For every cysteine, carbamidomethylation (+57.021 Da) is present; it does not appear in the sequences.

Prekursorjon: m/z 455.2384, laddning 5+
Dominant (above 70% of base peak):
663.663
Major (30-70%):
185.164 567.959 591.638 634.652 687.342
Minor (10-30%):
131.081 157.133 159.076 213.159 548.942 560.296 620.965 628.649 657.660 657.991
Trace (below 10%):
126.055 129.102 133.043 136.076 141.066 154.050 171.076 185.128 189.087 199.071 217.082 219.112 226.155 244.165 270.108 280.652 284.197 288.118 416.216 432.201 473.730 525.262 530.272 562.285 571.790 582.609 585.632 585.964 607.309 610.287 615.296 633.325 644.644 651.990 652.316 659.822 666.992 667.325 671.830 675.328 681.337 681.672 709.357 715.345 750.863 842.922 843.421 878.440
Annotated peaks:
- 129.102: y_1-H2O
- 131.081: internal AS-CO
- 133.043: imm C(cam)
- 141.066: internal AS-H2O
- 157.133: internal LA-CO
- 159.076: internal AS
- 185.128: internal LA
- 185.164: a_2
- 189.087: internal SE-CO
- 199.071: internal SE-H2O
- 213.159: b_2
- 217.082: internal SE
- 226.155: y_2-H2O
- 244.165: y_2
- 270.108: internal ASE-H2O
- 280.652: y_4(2+)
- 284.197: b_3
- 288.118: internal ASE
- 416.216: y_6(2+)
- 473.730: y_7(2+)
- 530.272: y_8(2+)
- 560.296: y_4
- 567.959: y_14(3+)
- 591.638: y_15(3+)
- 610.287: y_9(2+)
- 634.652: y_16(3+)
- 659.822: y_10(2+)
- 663.663: y_17(3+)
- 675.328: y_5
- 687.342: y_18(3+)
- 709.357: y_11(2+)
- 842.922: y_14-NH3(2+)
- 843.421: y_14-NH3(2+)+i
- 878.440: y_15-NH3(2+)
Top candidate: VLASEAGARVVCLDRDCRPK (0.99)
Mods: only the fixed ones; Calculated mass: 2271.1576 Da

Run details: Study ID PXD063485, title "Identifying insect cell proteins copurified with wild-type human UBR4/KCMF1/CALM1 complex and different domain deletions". Sample from Trichoplusia ni. The sample: strain: High Five cells; material: purified recombinant human UBR4/KCMF1/CALM1 complex with copurified insect proteins; extract: HisTrap affinity and size-exclusion purification. The sample was digested using trypsin. The mass spectrometer used was Orbitrap Exploris 480, with HCD as the fragmentation method.